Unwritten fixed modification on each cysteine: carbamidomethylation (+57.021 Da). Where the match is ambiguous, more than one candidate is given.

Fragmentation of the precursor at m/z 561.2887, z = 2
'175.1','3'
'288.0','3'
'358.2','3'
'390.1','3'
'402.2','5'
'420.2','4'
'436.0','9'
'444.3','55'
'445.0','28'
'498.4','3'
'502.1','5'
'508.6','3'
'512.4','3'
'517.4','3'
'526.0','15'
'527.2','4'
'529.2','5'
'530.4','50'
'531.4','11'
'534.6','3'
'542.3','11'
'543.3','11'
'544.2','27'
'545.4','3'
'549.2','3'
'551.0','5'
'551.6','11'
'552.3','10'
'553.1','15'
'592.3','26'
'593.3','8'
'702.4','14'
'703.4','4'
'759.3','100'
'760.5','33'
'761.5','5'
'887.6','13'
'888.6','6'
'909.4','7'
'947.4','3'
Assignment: AYKGGDQQVR, near certain, 99%
Molecular formula: C47H76N16O16
Error: +0.3 ppm
Explained intensity: 65%
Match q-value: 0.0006
Order not fixed by the main ion series: G5-D6, Q7-V9
Annotation: {"175.1": "y1", "420.2": "b4", "444.3": "y8++", "512.4": "y4-H2O", "526.0": "y9++", "530.4": "y4", "531.4": "y4 isotope", "592.3": "b6", "593.3": "b6 isotope", "702.4": "y6", "759.3": "y7", "760.5": "y7 isotope", "887.6": "y8", "888.6": "y8 isotope", "947.4": "b9"}

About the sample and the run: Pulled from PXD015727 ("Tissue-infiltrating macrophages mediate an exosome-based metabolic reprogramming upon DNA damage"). Organism: Mus musculus. Sample details: run type: fraction series; material: bone marrow-derived macrophage conditioned medium; medium: serum-free medium; time: 24 hours culture; extract: SDS-PAGE gel slices, in-gel trypsin digest. Cleaved with trypsin. The experiment used LTQ Orbitrap as its mass spectrometer. Low-resolution MS/MS; allow 0.5 m/z on fragment masses.